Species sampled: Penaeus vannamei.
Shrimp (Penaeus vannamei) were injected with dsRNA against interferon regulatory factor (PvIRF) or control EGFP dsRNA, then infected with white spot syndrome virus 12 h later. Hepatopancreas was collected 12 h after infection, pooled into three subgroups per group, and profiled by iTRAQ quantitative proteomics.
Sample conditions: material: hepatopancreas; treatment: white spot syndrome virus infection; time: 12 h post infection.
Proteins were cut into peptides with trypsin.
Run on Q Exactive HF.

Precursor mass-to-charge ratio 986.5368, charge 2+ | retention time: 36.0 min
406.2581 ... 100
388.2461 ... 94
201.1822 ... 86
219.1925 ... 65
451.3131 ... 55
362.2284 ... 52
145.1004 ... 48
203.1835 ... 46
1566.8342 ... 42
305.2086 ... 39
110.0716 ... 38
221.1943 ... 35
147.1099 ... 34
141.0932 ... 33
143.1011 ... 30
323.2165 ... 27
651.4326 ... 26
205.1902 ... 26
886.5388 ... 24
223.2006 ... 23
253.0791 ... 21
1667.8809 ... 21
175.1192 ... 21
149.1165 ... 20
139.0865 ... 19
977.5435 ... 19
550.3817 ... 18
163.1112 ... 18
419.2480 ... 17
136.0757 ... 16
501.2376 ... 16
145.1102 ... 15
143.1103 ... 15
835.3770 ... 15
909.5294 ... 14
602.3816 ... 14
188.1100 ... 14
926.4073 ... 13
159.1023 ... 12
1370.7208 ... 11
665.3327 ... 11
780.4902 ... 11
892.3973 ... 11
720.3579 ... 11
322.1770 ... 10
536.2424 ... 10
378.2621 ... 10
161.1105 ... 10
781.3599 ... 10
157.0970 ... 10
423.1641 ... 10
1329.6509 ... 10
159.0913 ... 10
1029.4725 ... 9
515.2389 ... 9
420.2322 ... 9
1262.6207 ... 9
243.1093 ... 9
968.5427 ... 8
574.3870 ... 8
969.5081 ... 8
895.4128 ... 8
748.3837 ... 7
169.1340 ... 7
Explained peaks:
- y2, 550.3817
- y3, 651.4326
- y4, 780.4902
- y5, 909.5294
- y9, 1370.7208
- y11, 1566.8342
- b1, 406.2581
- b3, 602.3816
- a1, 378.2621
- a3, 574.3870
- prec-H2O++, 977.5435
Assignment: [iTRAQ8plex]-TPVSC[Carbamidomethyl]TIEETK[iTRAQ8plex]V - high, 90%
Formula: C71[13C]14H146N20[15N]2O28S | Theoretical neutral mass: 1971.0808 Da | Precursor error: -11.0 ppm | Intensity explained: 19% | Neutral mass: 1971.059 Da | Specificity: one end was not made by the enzyme | Order not fixed by the main ion series: P2-V3, S4-I7, K11-V12